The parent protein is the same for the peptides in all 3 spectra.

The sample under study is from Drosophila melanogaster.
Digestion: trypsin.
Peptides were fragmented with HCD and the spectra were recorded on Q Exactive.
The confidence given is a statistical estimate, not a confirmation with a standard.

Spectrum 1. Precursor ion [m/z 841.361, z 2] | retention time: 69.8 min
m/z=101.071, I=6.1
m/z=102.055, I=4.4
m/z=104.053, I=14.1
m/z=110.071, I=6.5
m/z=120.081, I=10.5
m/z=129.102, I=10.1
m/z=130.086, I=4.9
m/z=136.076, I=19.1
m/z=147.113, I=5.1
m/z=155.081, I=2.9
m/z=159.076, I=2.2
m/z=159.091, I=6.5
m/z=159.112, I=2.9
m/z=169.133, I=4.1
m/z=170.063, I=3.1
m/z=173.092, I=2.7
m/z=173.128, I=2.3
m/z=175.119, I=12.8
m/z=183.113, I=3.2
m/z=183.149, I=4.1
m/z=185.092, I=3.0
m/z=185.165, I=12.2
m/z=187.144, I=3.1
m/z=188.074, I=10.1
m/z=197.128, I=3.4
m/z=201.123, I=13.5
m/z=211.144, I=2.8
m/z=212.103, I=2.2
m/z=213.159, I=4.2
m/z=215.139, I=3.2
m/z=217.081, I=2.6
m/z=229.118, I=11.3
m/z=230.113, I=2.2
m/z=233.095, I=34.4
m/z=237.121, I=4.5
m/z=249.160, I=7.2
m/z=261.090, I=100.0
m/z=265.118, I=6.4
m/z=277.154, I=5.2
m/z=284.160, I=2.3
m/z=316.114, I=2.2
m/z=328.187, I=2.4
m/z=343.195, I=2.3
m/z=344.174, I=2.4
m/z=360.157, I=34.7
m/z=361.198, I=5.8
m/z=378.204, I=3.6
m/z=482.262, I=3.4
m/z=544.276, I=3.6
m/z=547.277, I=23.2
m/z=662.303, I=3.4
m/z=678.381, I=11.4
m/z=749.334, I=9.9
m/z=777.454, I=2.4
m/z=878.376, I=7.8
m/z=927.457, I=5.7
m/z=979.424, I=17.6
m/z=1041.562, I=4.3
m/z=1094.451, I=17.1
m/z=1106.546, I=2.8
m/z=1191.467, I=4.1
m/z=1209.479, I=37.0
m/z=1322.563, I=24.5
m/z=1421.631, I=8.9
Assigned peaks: 175.12 y_1 +R, 361.20 y_2 +W, 547.28 y_3 +W, 662.30 y_4 +D, 749.33 y_5 +S, 878.38 y_6 +E, 979.42 y_7 +T, 1094.45 y_8 +D, 1209.48 y_9 +D, 1322.56 y_10 +I, 1421.63 y_11 +V, 261.09 b_2 +ME, 360.16 b_3 +V, 344.17 y_2-NH3, 1191.47 y_9-H2O, 233.10 a_2, 185.17 int VI-CO, 201.12 int EV-CO, 213.16 int VI, 217.08 int DT, 229.12 int EV, 328.19 int VID, 102.06 immonium E, 104.05 immonium M, 159.09 immonium W
Candidates, best first:
1) MEVIDDTESDWWR: very strong, 99%

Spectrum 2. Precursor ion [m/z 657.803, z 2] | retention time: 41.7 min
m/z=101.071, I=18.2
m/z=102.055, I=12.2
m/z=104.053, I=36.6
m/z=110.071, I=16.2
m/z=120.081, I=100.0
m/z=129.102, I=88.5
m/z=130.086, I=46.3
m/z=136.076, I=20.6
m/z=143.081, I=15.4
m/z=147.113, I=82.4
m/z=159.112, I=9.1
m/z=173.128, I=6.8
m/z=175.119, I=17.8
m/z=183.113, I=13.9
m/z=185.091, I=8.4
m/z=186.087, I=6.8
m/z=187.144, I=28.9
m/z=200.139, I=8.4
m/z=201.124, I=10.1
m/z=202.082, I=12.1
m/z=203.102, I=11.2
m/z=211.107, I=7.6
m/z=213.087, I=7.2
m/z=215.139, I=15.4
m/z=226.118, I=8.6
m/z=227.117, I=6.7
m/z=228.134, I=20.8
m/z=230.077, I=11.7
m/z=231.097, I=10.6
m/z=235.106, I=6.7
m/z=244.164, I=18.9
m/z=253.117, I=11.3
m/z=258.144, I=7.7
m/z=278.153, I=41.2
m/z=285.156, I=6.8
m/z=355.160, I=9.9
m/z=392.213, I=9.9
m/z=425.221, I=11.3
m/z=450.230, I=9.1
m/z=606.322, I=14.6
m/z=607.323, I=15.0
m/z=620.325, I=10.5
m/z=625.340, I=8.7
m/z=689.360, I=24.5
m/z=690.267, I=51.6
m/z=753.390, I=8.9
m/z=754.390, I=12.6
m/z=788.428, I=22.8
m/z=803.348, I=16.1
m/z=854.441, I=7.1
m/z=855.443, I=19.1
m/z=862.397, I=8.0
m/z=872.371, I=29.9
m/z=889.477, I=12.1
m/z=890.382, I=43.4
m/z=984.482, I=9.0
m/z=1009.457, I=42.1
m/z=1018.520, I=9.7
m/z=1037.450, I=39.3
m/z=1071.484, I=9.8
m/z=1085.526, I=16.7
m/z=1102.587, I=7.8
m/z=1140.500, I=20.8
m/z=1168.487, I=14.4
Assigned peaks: 147.11 y_1 +K, 278.15 y_2 +M, 425.22 y_3 +F, 625.34 y_5 +LS, 690.27 b_6, 803.35 b_7 +L, 890.38 b_8 +S, 1037.45 b_9 +F, 1168.49 b_10 +M, 129.10 y_1-H2O, 130.09 y_1-NH3, 607.32 y_5-H2O, 872.37 b_8-H2O, 1009.46 a_9, 1140.50 a_10, 173.13 int LS-CO, 183.11 int LS-H2O, 201.12 int LS, 235.11 int SF, 102.06 immonium E, 104.05 immonium M, 120.08 immonium F
Candidates, best first:
1) SRDESDLSFMK: very strong, 99%

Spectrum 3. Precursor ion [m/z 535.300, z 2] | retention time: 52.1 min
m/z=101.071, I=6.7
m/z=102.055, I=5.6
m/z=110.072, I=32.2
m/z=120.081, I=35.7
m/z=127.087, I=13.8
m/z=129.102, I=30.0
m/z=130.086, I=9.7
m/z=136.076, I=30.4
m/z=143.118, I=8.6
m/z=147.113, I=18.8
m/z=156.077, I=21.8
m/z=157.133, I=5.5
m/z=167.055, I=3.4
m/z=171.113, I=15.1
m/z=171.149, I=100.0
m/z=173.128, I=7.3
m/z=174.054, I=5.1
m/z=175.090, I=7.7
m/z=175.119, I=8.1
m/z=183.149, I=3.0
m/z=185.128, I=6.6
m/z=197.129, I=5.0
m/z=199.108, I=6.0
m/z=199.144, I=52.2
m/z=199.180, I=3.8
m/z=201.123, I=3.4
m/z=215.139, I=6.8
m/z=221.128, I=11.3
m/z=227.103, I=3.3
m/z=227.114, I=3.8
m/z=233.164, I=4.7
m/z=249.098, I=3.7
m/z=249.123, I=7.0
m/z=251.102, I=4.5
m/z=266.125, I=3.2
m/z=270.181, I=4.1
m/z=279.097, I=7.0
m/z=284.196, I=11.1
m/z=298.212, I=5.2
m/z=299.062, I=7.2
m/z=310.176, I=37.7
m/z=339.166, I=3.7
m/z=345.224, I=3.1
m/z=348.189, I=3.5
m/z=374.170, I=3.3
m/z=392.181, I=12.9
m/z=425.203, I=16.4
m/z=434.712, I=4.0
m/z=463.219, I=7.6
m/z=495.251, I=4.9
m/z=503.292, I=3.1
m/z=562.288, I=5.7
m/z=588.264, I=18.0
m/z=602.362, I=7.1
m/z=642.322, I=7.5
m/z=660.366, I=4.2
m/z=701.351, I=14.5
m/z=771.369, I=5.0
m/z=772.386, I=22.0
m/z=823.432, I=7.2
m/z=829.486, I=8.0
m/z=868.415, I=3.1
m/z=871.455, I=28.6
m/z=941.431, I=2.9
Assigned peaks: 147.11 y_1 +K, 310.18 y_2 +Y, 425.20 y_3 +D, 588.26 y_4 +Y, 701.35 y_5 +L, 772.39 y_6 +A, 871.46 y_7 +V, 199.14 b_2 +VV, 298.21 b_3 +V, 129.10 y_1-H2O, 130.09 y_1-NH3, 171.15 a_2, 143.12 int VA-CO, 157.13 int AL-CO, 171.11 int VA, 185.13 int AL, 251.10 int YD-CO, 270.18 int VVA, 279.10 int YD, 284.20 int VAL, 348.19 int ALY, 392.18 int LYD, 463.22 int ALYD, 136.08 immonium Y
Candidates, best first:
1) VVVALYDYK: very strong, 99%

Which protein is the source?
Tyrosine-protein kinase Src64B (Src64B, P00528).

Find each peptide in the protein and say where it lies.
VVVALYDYK (99-107), SRDESDLSFMK (108-118), MEVIDDTESDWWR (122-134).

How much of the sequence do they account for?
The sequence coverage is 33 of 552 residues, equal to 6%.